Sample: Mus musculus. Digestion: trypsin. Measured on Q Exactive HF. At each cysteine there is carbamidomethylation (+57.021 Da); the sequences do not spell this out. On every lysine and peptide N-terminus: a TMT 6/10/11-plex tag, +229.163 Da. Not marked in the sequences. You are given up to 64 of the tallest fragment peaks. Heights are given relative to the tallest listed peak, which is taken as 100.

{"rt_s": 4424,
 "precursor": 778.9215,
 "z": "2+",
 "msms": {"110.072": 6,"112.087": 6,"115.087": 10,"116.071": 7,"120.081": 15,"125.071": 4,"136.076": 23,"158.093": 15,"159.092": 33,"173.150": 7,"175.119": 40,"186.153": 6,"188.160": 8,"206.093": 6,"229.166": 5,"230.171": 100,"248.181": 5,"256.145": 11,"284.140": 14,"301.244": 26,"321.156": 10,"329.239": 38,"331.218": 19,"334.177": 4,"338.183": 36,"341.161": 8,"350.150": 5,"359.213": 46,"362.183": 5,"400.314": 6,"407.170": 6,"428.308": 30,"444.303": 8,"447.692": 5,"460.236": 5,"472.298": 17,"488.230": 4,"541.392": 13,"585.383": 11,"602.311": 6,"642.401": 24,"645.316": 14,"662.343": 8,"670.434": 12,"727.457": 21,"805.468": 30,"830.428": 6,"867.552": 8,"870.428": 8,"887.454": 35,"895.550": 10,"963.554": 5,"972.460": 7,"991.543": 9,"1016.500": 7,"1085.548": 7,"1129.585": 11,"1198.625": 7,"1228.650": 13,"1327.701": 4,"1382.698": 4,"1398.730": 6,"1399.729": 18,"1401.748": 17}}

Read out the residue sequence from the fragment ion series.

Converting the precursor at m/z 778.9215 (2+) to neutral mass gives 1555.828 Da.

The y-ion series, read from the C-terminus, with a start of 19.018 (water plus a proton):
y1 175.119: +156.101 = R
y2 338.183: +163.064 = Y
y? 972.460: +634.277 = an unresolved gap
y? 1085.548: +113.088 = L/I
y? 1198.625: +113.077 = L/I
Subtracting the last y ion from MH+: 358.21 = E with the terminal +229.16

b series, read from the N-terminus, beginning at a proton (1.007):
b1 359.213: +358.206 = E with the terminal +229.16
b2 472.298: +113.085 = L/I
b3 585.383: +113.085 = L/I
b4 642.401: +57.018 = G
b5 805.468: +163.067 = Y
b6 991.543: +186.075 = W

Given the precursor mass, the b ion at 991.543 and the y ion at 338.183 break bonds that are 228.12 apart: a gap that fits D + L/I, or E + V (order open)

Putting the steps together: ELLGYW[228.12]YR. This is not a full sequence. L stands for leucine or isoleucine, which have the same mass.

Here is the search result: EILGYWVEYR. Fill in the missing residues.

The gap of 228.12 is VE, calculated 228.111.
The whole peptide comes to 1555.824 Da, against 1555.828 measured.

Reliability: secure
Peaks accounted for:
m/z 112.087: imm. R-NH3
m/z 136.076: imm. Y
m/z 158.093: y1-NH3+
m/z 159.092: imm. W
m/z 175.119: y1+
m/z 230.171: whole tag
m/z 321.156: y2-NH3+
m/z 331.218: a1+
m/z 334.177: int. LGY
m/z 338.183: y2+
m/z 359.213: b1+
m/z 407.170: int. GYW
m/z 444.303: a2+
m/z 472.298: b2+
m/z 585.383: b3+
m/z 642.401: b4+
m/z 805.468: b5+
m/z 963.554: a6+
m/z 972.460: y7+
m/z 991.543: b6+
m/z 1085.548: y8+
m/z 1198.625: y9+
Likely also present: VVLEGPAPWGFR/2 at m/z 778.95, with b2+ 428.308, b3+ 541.392, y5+ 662.343, b4+ 670.434, b5+ 727.457, y7+ 830.428, y8+ 887.454, b7+ 895.550, y9+ 1016.500, y10+ 1129.585, y11+ 1228.650